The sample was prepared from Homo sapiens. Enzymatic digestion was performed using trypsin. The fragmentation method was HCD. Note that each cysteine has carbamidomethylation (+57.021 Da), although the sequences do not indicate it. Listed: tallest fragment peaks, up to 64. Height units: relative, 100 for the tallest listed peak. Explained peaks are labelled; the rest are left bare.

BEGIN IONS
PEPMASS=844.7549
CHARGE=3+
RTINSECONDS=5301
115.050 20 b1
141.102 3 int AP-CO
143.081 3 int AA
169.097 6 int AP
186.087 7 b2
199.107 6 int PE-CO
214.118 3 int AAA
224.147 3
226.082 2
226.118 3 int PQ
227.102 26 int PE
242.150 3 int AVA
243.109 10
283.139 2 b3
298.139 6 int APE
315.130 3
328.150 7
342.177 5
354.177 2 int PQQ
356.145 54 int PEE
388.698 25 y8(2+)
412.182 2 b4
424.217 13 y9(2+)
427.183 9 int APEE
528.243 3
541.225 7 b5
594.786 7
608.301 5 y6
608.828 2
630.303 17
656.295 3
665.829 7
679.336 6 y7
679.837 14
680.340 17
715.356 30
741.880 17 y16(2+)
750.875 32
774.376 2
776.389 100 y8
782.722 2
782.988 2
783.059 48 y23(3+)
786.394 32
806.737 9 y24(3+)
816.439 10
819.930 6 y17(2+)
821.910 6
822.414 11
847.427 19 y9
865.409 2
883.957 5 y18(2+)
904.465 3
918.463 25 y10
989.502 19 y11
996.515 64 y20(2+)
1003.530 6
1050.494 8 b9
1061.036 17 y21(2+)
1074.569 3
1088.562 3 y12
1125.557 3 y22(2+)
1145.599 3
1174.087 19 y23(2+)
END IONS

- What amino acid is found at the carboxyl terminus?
  R = arginine.

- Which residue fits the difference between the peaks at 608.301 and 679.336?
  Gap: 71.035 | Match: alanine (A) | Residue mass: 71.037

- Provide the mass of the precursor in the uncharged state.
  Taking the proton mass 1.00728 off the m/z and then multiplying by 3 gives 2531.243 Da.

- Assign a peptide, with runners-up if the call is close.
  (carb)-AAPEEPQQRPPEAVAAAPAGTTSSR - 0.99